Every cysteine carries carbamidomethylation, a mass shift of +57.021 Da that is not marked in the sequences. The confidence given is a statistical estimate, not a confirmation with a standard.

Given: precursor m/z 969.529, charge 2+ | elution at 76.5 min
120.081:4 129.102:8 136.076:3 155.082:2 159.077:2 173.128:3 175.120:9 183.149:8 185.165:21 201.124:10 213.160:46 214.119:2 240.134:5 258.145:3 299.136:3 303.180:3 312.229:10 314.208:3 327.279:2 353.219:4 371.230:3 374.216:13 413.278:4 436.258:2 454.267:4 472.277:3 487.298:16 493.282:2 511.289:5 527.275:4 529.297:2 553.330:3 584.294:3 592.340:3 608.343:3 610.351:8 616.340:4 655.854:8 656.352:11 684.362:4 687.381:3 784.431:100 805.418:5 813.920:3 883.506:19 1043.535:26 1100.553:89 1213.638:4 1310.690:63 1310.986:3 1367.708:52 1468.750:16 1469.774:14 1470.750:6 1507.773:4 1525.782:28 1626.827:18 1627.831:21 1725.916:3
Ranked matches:
* VLVTGTGPIGCVPAELAQR (low)
* VIVTGTGPLGCVPAELAQR (low)
Fragment assignments (top candidate): 175.120 is y1, 303.180 is y2, 374.216 is y3, 487.298 is y4, 616.340 is y5, 687.381 is y6, 784.431 is y7, 883.506 is y8, 1043.535 is y9, 1100.553 is y10, 1213.638 is y11, 1310.690 is y12, 655.854 is y12^2+, 1367.708 is y13, 684.362 is y13^2+, 1468.750 is y14, 1525.782 is y15, 1626.827 is y16, 813.920 is y16^2+, 1725.916 is y17, 213.160 is b2, 312.229 is b3, 413.278 is b4, 1507.773 is y15-H2O, 805.418 is y16-NH3^2+, 553.330 is b6-H2O, 610.351 is b7-H2O, 185.165 is a2, 155.082 is int. GP, 159.077 is int. TG, 173.128 is int. VT-CO, 201.124 is int. VT, 240.134 is int. VTG-H2O, 258.145 is int. VTG, 314.208 is int. LVT, 371.230 is int. LVTG, 656.352 is y12^2+ isotope, 1627.831 is y16 isotope

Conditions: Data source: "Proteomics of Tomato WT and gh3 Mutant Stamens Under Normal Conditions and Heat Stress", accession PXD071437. Organism(s): Solanum lycopersicum. Recorded for this sample: strain: Micro-Tom; material: stamens from 10 mm floral buds. Digested with trypsin. Spectra from Q Exactive.